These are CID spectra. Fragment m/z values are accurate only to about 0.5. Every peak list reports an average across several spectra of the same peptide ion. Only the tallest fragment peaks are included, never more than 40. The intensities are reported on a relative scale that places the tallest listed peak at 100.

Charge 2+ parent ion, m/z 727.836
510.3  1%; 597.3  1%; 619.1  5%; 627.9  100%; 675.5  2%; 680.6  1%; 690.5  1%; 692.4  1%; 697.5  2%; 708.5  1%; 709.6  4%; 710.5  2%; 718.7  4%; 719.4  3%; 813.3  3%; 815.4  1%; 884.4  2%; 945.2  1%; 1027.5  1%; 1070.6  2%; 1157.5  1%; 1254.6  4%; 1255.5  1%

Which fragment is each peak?
510.3 [y4], 597.3 [y5 +S], 813.3 [y7 +SE], 884.4 [y8 +A], 1070.6 [y10 +GE], 1254.6 [y12 +PS], 627.9 [y12^2], 718.7 [precursor-H2O^2], 1255.5 [y12 M+1]

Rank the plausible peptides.
SLPSGEASESFSEK
How sure: 0.99

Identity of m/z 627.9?
m/z 627.9, ion y12^2, the last 12 residues (PSGEASESFSEK), charge 2+.

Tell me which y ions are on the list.
y4, y5, y7, y8, y10 and y12.

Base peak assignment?
The peak at m/z 627.9 comes from y12^2, that is, the last 12 residues (PSGEASESFSEK), charge 2+.